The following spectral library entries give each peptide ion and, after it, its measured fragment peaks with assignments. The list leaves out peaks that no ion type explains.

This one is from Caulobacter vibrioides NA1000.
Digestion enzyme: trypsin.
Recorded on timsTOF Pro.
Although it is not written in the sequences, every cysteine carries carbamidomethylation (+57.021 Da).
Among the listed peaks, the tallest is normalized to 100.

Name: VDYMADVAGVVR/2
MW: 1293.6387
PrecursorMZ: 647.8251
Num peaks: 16
279.098 4 DY internal
358.204 5 y7++
360.149 3 b3-H2O
378.163 36 b3
385.209 5 y8-NH3++
430.274 17 y4
501.311 22 y5
562.230 3 b5-H2O
600.384 25 y6
638.822 3 precursor-H2O++
677.261 3 b6-H2O
695.267 10 b6
715.407 48 y7
786.447 100 y8
917.490 33 y9
1080.555 35 y10
Assignment confidence: almost certain

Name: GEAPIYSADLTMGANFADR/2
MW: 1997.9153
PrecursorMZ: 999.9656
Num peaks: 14
355.160 7 b4
622.285 48 y5
631.311 15 b6
718.330 15 b7
750.347 9 y7
789.386 5 b8
906.931 16 y17++
982.435 13 y9
990.957 10 precursor-H2O++
1118.530 6 b11
1281.596 12 y12
1368.633 5 y13
1644.751 9 y15
1741.814 100 y16
Assignment confidence: almost certain

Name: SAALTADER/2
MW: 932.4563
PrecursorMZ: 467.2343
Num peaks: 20
230.109 7 b3
245.077 1 DE internal
304.159 21 y2
343.200 1 b4
343.675 2 y6-H2O++
357.213 2 AALT internal
379.197 1 y7-H2O++
379.694 2 y7-NH3++
402.162 1 y3-NH3
417.157 1 TADE internal
419.185 10 y3
458.229 2 precursor-H2O++
490.224 35 y4
591.271 100 y5
686.342 3 y6-H2O
704.356 40 y6
757.378 10 y7-H2O
758.354 1 y7-NH3
775.393 35 y7
846.432 3 y8
Assignment confidence: almost certain

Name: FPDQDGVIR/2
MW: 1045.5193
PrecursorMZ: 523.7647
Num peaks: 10
245.124 5 b2
360.149 8 b3
441.723 7 y8-NH3++
444.291 10 y4
559.310 15 y5
586.217 5 b5-NH3
603.243 5 b5
687.376 30 y6
802.408 39 y7
899.456 100 y8
Assignment confidence: almost certain